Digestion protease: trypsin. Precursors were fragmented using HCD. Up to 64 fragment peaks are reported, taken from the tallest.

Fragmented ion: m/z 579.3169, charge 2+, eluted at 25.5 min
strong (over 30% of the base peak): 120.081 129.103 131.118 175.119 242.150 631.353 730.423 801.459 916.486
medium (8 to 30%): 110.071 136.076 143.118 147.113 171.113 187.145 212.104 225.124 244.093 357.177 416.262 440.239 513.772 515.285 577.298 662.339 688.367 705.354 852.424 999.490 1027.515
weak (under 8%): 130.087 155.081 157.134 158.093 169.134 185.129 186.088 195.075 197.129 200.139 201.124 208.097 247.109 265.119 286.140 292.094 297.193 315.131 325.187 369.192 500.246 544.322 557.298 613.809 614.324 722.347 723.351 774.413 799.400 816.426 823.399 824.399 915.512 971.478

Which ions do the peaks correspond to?
y9	916.486
y6	631.353
y1	175.119
y8	801.459
b2	242.150
y7	730.423
b3	357.177
internal AV-CO	143.118
y10-NH3	1027.515
internal QD	244.093
b2-NH3	225.124
internal AV	171.113
y10-H2O²⁺	513.772
y4	416.262
y5	544.322
y1-NH3	158.093
internal LA-CO	157.134
internal LA	185.129
internal QG	186.088
b8	799.400
internal DAV	286.140
internal QDA	315.131

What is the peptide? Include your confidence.
LQDAVSQGLAR - 99%

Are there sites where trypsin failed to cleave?
The peptide contains none.

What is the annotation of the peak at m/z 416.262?
m/z 416.262 is y4: the last 4 residues (GLAR), charge 1+.

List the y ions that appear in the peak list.
y1, y4, y5, y6, y7, y8 and y9.

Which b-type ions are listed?
b2, b3 and b8.